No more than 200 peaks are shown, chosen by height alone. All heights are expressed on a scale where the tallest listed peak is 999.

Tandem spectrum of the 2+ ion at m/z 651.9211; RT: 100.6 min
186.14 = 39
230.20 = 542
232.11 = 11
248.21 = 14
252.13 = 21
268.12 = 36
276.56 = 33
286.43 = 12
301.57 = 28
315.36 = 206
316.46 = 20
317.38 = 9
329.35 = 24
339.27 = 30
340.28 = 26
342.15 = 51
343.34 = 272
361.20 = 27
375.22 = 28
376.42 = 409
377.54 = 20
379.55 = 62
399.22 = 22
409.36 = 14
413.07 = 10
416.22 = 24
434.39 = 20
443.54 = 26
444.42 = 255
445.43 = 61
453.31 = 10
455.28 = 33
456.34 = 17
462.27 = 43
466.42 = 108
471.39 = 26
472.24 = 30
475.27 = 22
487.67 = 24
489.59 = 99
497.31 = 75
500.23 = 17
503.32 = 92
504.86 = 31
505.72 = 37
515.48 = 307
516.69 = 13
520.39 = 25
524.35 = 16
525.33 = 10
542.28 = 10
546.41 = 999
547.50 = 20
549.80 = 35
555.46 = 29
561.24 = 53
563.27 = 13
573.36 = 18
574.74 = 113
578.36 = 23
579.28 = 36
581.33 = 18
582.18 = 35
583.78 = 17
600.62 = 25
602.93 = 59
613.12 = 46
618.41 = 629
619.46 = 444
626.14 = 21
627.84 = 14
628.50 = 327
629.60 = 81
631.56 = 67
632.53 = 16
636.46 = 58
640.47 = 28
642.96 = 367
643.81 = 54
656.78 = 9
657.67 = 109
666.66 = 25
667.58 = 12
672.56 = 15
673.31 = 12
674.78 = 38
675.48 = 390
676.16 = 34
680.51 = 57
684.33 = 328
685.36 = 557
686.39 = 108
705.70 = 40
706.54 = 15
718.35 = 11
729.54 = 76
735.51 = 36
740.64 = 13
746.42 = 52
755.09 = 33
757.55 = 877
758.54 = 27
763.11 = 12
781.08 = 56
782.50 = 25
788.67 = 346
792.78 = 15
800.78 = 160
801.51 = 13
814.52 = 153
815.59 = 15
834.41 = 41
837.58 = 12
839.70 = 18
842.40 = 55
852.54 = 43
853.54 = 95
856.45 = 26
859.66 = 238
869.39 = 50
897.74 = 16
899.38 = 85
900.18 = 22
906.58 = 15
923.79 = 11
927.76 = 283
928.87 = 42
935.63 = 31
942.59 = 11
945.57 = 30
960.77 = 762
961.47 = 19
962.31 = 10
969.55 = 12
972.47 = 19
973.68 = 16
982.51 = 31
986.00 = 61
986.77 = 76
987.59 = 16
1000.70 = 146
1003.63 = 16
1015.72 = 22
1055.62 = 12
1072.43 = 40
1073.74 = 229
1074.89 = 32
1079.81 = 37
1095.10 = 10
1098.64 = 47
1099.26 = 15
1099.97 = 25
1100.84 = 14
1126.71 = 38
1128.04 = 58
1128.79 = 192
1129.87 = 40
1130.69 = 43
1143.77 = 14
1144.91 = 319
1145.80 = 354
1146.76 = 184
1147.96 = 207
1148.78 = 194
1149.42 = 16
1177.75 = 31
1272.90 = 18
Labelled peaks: 376.42 y1, 489.59 y2, 546.41 y3, 675.48 y4, 788.67 y5, 859.66 y6, 960.77 y7, 343.34 b1, 444.42 b2, 515.48 b3, 628.50 b4, 757.55 b5, 814.52 b6, 927.76 b7, 315.36 a1, 729.54 a5, 642.96 p-H2O++, 377.54 y1 isotope, 445.43 b2 isotope, 547.50 y3 isotope, 629.60 b4 isotope, 758.54 b5 isotope, 815.59 b6 isotope, 928.87 b7 isotope
Sequences that fit:
1) [TMT6plex]-ITALEGLK[TMT6plex] (secure, 99%)
Formula: C54[13C]8H109N11[15N]2O16
Cleavages seen: 7 of 7
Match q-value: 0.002
Source protein: Creatine kinase S-type, mitochondrial (Ckmt2, Q6P8J7)
Position in protein: 193-200
Species: Mus musculus
Precursor neutral mass: 1301.828 Da

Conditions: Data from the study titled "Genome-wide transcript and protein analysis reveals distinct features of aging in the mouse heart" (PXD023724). Material from Mus musculus was analysed. Digestion protease: trypsin. The mass spectrometer used was Orbitrap Fusion, with CID as the fragmentation method. MS2 resolution: low (0.5 m/z tolerance).